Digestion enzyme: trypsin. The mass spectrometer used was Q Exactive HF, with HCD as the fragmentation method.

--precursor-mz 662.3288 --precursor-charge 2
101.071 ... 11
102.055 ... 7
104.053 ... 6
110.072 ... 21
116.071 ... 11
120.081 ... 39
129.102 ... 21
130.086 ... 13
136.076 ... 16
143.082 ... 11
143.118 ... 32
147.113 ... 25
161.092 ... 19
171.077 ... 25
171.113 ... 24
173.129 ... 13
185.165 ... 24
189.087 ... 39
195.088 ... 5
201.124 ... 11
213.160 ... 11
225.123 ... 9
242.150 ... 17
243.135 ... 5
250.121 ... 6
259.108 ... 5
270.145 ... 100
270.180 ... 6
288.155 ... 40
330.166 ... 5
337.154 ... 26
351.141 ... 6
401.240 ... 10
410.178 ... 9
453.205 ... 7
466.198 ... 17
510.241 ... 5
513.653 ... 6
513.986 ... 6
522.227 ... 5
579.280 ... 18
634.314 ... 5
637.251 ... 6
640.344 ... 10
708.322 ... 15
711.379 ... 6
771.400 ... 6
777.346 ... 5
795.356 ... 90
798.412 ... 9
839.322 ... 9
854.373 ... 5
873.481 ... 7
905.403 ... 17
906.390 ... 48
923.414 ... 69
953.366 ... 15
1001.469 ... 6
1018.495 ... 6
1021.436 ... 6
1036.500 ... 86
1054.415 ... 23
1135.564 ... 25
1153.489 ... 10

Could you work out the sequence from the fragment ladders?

From precursor m/z 662.3288 and charge 2+, the neutral mass comes to 1322.643 Da.

Here is the y series, read from the C-terminus and starting from water plus a proton (19.018):
y1 147.113: +128.095 = K
y2 250.121: +103.008 = C
y3 337.154: +87.033 = S
y4 466.198: +129.044 = E
y5 579.280: +113.082 = L/I
y6 708.322: +129.042 = E
y7 795.356: +87.034 = S
y8 923.414: +128.058 = Q
y9 1036.500: +113.086 = L/I
y10 1135.564: +99.064 = V
Taking the last y ion from MH+ leaves 188.09 = a gap that fits S + T (order open)

b series from the N-terminal end, starting value H+ (1.007):
b2 189.087: +188.080 = a gap that fits G + M, or S + T (order open)
b3 288.155: +99.068 = V
b4 401.240: +113.085 = L/I

Reading, N- to C-terminus: [188.080]VLQSELESCK (unresolved stretches are given as masses). Each L may be isoleucine.

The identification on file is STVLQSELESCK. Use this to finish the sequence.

Gap 188.080 -> ST (188.080)
The peptide's calculated mass is 1322.639 Da.

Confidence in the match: confident
Ions assigned:
m/z 147.113: y1
m/z 250.121: y2
m/z 337.154: y3
m/z 466.198: y4
m/z 579.280: y5
m/z 708.322: y6
m/z 795.356: y7
m/z 923.414: y8
m/z 1036.500: y9
m/z 1135.564: y10
m/z 189.087: b2
m/z 288.155: b3
m/z 401.240: b4
m/z 129.102: y1-H2O
m/z 130.086: y1-NH3
m/z 777.346: y7-H2O
m/z 905.403: y8-H2O
m/z 906.390: y8-NH3
m/z 453.205: y8-H2O++
m/z 1018.495: y9-H2O
m/z 510.241: y9-NH3++
m/z 171.077: b2-H2O
m/z 270.145: b3-H2O
m/z 161.092: a2
m/z 173.129: internal TV-CO
m/z 185.165: internal VL-CO
m/z 201.124: internal TV
m/z 213.160: internal VL
m/z 225.123: internal EL-H2O
m/z 242.150: internal LQ
m/z 243.135: internal EL
m/z 330.166: internal SEL
m/z 101.071: Imm-Q
m/z 102.055: Imm-E